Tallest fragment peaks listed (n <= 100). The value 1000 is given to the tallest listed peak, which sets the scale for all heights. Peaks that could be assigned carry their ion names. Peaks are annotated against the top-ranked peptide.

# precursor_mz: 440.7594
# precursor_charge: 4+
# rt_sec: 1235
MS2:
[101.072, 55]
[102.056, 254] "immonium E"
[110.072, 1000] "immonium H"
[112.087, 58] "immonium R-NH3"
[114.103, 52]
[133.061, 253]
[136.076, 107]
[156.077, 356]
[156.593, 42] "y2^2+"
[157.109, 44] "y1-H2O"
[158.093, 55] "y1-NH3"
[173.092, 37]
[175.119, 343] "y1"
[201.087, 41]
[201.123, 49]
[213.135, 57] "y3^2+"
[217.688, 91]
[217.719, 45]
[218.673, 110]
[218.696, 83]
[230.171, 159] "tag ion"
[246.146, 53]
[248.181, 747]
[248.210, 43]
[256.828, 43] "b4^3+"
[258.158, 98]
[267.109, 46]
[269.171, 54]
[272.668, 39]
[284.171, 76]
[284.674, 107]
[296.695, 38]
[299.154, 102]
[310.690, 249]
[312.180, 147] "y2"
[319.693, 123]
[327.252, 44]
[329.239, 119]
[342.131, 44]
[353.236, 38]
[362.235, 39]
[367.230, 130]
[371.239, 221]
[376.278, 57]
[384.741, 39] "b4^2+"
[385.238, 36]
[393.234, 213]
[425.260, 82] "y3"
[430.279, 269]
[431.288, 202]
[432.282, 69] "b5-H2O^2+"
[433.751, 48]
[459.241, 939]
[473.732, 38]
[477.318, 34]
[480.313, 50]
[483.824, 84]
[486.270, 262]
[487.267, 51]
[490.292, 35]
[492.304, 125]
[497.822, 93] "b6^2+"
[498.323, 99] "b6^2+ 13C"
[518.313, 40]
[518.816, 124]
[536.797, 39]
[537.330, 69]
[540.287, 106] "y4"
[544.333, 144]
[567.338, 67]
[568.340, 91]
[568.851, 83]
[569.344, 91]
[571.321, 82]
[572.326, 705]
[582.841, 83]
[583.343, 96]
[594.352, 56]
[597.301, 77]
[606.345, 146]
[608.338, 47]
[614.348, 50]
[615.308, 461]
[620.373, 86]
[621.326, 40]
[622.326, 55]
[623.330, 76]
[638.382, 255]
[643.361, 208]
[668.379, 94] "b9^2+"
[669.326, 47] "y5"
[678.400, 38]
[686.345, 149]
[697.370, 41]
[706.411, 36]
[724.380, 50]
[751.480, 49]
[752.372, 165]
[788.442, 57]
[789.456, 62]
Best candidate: [TMT6plex]-RRPELIPEDLHR (very high, 98%)
Mods: a TMT 6/10/11-plex tag on the N-terminus
Theoretical neutral mass: 1759.0056 Da
Matched intensity: 22%
Backbone bonds with an ion: 7 of 11
Protein: Rho guanine nucleotide exchange factor 12 (Arhgef12, Q5BMA6)
Residues: 451-462
Organism: Rattus norvegicus

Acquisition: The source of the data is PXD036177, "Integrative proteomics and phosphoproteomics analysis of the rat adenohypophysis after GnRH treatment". Sample source (organism): Rattus norvegicus. Conditions of this sample: material: adenohypophysis; multiplexed conditions: negative control and GnRH (gonadorelin) treated. Proteins were digested with trypsin. Tandem mass spectra were obtained on Q Exactive HF by means of HCD fragmentation.